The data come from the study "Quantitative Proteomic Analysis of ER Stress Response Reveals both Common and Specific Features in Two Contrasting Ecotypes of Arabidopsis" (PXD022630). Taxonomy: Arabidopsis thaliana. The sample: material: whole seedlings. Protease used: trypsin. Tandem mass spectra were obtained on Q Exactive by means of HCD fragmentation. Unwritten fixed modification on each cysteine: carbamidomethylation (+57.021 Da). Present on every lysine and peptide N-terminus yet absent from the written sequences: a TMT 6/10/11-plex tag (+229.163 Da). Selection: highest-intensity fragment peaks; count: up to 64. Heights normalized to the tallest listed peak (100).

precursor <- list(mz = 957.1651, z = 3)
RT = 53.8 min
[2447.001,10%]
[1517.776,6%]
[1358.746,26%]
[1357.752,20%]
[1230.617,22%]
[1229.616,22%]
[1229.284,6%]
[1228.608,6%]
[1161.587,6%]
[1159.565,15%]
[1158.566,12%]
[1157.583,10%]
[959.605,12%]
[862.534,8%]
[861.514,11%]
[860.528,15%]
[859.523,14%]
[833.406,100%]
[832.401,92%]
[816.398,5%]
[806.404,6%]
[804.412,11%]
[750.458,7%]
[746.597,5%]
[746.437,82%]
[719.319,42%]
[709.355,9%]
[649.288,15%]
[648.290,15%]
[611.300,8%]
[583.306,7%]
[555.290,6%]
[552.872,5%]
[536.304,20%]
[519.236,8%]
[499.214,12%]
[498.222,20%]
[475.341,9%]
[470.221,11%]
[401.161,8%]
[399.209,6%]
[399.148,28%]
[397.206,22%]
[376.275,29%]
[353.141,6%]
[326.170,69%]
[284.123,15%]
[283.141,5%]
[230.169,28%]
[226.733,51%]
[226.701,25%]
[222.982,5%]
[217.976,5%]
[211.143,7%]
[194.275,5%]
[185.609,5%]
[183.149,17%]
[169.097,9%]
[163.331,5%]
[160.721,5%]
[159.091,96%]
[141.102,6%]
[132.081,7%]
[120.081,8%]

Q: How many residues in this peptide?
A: It has 21 residues.

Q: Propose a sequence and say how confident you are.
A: CEEAIPLDAWVPADDVLPLCK [99%]

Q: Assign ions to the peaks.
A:
- Imm-W, 159.091
- intact tag, 230.169
- internal PAD, 284.123
- internal PLD, 326.170
- y1, 376.275
- internal PLDA, 397.206
- internal PADD, 399.148
- internal ADDV, 401.161
- internal PADDV, 498.222
- b2, 519.236
- y2, 536.304
- internal PADDVL, 611.300
- b3, 648.290
- b4, 719.319
- y4, 746.437
- a5, 804.412
- b5, 832.401
- y5, 859.523
- b8, 1157.583
- b9, 1228.608

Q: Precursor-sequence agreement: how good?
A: Theoretical m/z 957.1675; mass error -2.5 ppm.

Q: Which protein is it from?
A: Ferredoxin--nitrite reductase, chloroplastic (NIR1, Q39161), residues 293 to 313 (not unique: other genes encoding it, 3).

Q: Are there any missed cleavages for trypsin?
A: No missed cleavages.